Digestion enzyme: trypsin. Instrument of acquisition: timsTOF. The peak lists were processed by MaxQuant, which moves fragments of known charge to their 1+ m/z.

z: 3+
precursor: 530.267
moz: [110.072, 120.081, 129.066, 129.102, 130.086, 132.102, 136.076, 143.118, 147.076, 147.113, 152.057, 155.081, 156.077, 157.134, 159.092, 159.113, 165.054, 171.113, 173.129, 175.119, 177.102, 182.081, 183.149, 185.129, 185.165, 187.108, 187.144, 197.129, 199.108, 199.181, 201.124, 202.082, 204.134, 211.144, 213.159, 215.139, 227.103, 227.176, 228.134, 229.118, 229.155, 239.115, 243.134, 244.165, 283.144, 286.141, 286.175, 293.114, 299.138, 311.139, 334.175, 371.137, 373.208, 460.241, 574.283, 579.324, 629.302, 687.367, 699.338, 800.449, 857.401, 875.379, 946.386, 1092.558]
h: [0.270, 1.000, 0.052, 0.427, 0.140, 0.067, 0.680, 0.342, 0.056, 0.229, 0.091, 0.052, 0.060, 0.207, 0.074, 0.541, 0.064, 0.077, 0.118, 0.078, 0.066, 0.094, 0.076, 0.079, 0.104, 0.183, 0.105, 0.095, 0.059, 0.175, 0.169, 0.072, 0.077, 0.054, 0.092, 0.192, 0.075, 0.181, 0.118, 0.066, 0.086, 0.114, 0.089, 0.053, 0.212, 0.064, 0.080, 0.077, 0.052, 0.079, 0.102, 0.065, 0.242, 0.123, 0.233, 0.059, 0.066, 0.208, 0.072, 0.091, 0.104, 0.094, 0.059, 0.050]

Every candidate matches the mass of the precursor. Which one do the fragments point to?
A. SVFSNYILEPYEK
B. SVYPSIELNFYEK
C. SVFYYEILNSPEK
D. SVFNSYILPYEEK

Option C.

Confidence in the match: near certain
Fragment ions:
- F immonium, 120.081
- Y immonium, 136.076
- a2, 159.113
- y1-H2O, 129.102
- y3, 373.208
- y5, 574.283
- y1, 147.113
- int(FY-CO), 283.144
- y6, 687.367
- int(EI-CO), 215.139
- b2, 187.108
- int(IL), 227.176
- int(IL-CO), 199.181
- y1-NH3, 130.086
- y4, 460.241
- int(LN), 228.134
- b3, 334.175
- y7, 800.449
- int(EI), 243.134
- int(FY), 311.139
- int(YE), 293.114
- int(PE), 227.103
- int(NS), 202.082
- int(PE-CO), 199.108
- y9, 1092.558